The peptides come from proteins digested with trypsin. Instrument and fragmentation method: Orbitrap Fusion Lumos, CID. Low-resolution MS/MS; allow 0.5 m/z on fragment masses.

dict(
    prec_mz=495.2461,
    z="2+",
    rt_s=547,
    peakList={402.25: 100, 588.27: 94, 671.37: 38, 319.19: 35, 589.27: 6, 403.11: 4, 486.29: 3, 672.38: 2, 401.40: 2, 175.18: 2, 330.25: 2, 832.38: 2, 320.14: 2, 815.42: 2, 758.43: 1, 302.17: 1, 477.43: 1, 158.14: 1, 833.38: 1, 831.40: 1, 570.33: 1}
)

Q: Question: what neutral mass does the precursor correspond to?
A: By the relation M = (m/z − 1.00728) × 2, M is 988.478 Da.

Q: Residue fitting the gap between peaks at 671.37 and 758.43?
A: Difference 87.06, in line with serine (S) (residue mass 87.03).

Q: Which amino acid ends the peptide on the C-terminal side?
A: Residue: arginine (R).

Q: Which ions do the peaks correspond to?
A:
175.18  y1
319.19  y3
588.27  y6
402.25  b2
671.37  b5
758.43  b6
815.42  b7
570.33  y6-H2O
486.29  parent-H2O(2+)
403.11  b2 M+1
589.27  y6 M+1
672.38  b5 M+1

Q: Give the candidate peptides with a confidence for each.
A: [TMT6plex]-GDPGDSGR (0.98)

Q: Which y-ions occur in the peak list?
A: y1, y3 and y6.